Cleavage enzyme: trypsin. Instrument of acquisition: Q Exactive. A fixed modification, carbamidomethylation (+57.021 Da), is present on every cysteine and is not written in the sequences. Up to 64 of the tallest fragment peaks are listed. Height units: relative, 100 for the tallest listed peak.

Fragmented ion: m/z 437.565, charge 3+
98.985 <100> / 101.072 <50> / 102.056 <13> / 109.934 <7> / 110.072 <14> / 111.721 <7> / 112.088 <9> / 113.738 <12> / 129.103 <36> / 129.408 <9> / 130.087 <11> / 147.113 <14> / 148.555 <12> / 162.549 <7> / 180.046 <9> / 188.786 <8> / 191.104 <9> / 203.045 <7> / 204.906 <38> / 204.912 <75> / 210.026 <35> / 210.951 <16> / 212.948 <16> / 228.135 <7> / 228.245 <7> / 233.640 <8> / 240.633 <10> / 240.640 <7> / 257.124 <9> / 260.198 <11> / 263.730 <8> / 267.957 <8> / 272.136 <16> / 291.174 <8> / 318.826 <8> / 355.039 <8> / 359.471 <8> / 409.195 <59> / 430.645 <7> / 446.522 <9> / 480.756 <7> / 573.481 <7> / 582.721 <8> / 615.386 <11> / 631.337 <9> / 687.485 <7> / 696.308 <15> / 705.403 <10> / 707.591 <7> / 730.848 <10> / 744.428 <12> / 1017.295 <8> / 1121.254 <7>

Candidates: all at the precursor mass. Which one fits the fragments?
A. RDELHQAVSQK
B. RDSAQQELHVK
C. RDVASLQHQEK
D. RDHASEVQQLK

D fits best. Matched b and y ions per candidate: 2 for A, 2 for B, 2 for C and 7 for D.

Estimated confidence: high
Assignments: 101.072 imm Q, 102.056 imm E, 110.072 imm H, 112.088 imm R-NH3, 129.103 y_1-H2O, 130.087 y_1-NH3, 147.113 y_1, 260.198 y_2, 272.136 b_2, 409.195 b_3, 615.386 y_5, 696.308 b_6, 744.428 y_6